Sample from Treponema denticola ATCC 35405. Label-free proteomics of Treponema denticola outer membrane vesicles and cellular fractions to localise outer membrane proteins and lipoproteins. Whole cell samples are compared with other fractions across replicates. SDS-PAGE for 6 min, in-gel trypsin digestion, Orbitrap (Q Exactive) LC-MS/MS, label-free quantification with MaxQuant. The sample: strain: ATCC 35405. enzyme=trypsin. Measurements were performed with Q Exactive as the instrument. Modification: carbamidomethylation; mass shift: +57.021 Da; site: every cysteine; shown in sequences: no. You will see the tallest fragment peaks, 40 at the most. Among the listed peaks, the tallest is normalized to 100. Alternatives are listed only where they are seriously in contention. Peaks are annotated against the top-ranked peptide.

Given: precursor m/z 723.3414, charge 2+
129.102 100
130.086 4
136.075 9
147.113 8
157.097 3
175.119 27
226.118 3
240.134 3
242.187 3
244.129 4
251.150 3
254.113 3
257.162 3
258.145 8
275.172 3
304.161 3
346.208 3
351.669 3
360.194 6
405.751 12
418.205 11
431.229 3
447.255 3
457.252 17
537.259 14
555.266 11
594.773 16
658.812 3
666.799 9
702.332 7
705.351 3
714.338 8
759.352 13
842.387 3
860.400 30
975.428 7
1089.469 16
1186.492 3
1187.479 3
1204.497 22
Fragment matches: 175.119: y1 | 242.187: b2 | 244.129: int(KD) | 304.161: y2 | 418.205: y3 | 555.266: y4 | 666.799: y11++ | 702.332: y5 | 714.338: p-H2O++ | 759.352: y6 | 842.387: y7-H2O | 860.400: y7 | 975.428: y8 | 1089.469: y9 | 1186.492: y10-H2O | 1187.479: y10-NH3 | 1204.497: y10
Candidates: {"LKDNDTGFHNER": 0.99}
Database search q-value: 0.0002 | Observed mass: 1444.668 Da | Residues whose order the peaks leave open: none